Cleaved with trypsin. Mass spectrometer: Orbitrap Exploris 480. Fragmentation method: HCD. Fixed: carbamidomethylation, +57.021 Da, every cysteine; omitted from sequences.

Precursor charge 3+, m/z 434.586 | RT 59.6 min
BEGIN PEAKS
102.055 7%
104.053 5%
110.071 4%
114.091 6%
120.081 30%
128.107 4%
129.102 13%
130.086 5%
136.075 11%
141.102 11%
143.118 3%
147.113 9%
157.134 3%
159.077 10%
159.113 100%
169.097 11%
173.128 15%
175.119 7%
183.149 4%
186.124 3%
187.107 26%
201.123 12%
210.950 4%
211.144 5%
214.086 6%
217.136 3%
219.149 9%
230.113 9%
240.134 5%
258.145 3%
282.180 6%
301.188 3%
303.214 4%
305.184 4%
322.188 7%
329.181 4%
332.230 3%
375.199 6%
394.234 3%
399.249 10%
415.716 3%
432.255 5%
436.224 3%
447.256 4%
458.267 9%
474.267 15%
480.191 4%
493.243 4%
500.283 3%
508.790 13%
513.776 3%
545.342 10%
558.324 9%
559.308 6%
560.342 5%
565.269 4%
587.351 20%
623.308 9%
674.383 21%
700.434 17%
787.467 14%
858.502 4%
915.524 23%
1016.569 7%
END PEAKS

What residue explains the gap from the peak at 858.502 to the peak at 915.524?
The two peaks differ by 57.022; this matches glycine (G), residue mass 57.021.

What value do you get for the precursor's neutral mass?
Take the m/z, subtract 1.00728, multiply what remains by 3, and you get 1300.736 Da.

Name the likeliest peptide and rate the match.
1. SVVTGALEIERK: high

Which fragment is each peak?
| m/z | ion |
|---|---|
| 102.055 | immonium E |
| 129.102 | y1-H2O |
| 130.086 | y1-NH3 |
| 147.113 | y1 |
| 159.077 | int(TG) |
| 159.113 | a2 |
| 169.097 | b2-H2O |
| 173.128 | int(VT-CO) |
| 187.107 | b2 |
| 201.123 | int(VT) |
| 230.113 | int(TGA) |
| 240.134 | int(VTG-H2O) |
| 258.145 | int(VTG) |
| 303.214 | y2 |
| 329.181 | y5-NH3++ |
| 394.234 | y6++ |
| 432.255 | y3 |
| 458.267 | y8++ |
| 508.790 | y9++ |
| 545.342 | y4 |
| 558.324 | y10++ |
| 674.383 | y5 |
| 787.467 | y6 |
| 858.502 | y7 |
| 915.524 | y8 |
| 1016.569 | y9 |
Looks chimeric with: APLLVAER, charge 2, m/z 434.77; its peaks: y1 175.119, b3 282.180, y3 375.199, y4 474.267, y5 587.351, y6 700.434